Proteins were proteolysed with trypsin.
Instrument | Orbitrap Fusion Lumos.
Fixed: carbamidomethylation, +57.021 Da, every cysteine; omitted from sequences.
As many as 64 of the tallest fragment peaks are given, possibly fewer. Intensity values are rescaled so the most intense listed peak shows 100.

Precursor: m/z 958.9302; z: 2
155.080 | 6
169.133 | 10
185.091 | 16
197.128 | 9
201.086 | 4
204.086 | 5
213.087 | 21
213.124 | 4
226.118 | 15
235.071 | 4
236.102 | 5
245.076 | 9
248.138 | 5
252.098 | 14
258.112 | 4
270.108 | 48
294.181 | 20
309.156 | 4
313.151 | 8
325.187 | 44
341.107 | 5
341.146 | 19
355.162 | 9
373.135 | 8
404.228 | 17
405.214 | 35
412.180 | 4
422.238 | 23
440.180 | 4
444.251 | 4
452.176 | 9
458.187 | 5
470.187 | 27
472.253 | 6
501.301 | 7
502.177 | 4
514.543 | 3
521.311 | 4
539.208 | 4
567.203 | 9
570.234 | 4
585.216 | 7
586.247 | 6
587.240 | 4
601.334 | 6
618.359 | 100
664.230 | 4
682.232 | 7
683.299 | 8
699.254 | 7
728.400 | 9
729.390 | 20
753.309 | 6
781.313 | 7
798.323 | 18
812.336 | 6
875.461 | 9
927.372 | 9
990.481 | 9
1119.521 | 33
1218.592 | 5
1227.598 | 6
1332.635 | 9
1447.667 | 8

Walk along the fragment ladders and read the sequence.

Neutral precursor mass: 1915.846 Da, from m/z 958.9302 at charge 2+.

The y series goes from the C-terminus, and its starting value is water plus a proton (19.018):
y2 294.181: +275.163 = a gap consistent with F + K
y3 422.238: +128.057 = Q
y4 521.311: +99.073 = V
y5 618.359: +97.048 = P
y7 875.461: +257.102 = a gap consistent with A + W, or C(+57.02) + P, or E + Q
y8 990.481: +115.020 = D
y9 1119.521: +129.040 = E
y10 1218.592: +99.071 = V
y11 1332.635: +114.043 = N
y12 1447.667: +115.032 = D
Gap from the last y ion to MH+: 469.19 = a gap, not read here

With a proton (1.007) as the starting point, the b ladder from the N-terminus reads:
b2 213.087: +212.080 = a gap consistent with D + P
b3 270.108: +57.021 = G
b4 341.146: +71.038 = A
b5 470.187: +129.041 = E
b6 585.216: +115.029 = D
b7 699.254: +114.038 = N
b8 798.323: +99.069 = V
b9 927.372: +129.049 = E

The steps fix <gap 212.080>GAEDNVED<gap 257.102>PVQ<gap 275.163>, where a mass stands for residues that they leave open.

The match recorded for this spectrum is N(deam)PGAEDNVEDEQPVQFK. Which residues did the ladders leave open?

N(deam)P accounts for the 212.080 gap (calc. 212.080).
EQ accounts for the 257.102 gap (calc. 257.101).
FK accounts for the 275.163 gap (calc. 275.163).
Whole peptide: calculated 1915.844 Da, measured 1915.846.

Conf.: 99%
Assigned peaks: PG internal (155.08) | PV-CO internal (169.13) | a2 (185.09) | PV internal (197.13) | AE internal (201.09) | b2 (213.09) | QP internal (226.12) | ED internal (245.08) | b3-H2O (252.10) | b3 (270.11) | y2 (294.18) | a4 (313.15) | QPV internal (325.19) | b4 (341.15) | EQP internal (355.16) | DEQ internal (373.14) | y3-H2O (404.23) | y3-NH3 (405.21) | y3 (422.24) | b5-H2O (452.18) | EDNV internal (458.19) | b5 (470.19) | PVQF internal (472.25) | EDEQ internal (502.18) | y4 (521.31) | b6-H2O (567.20) | b6 (585.22) | y5-NH3 (601.33) | y5 (618.36) | b7-NH3 (682.23) | b7 (699.25) | y6-NH3 (729.39) | b8 (798.32) | y7 (875.46) | b9 (927.37) | y8 (990.48) | y9 (1119.52) | y10 (1218.59) | y11 (1332.64) | y12 (1447.67)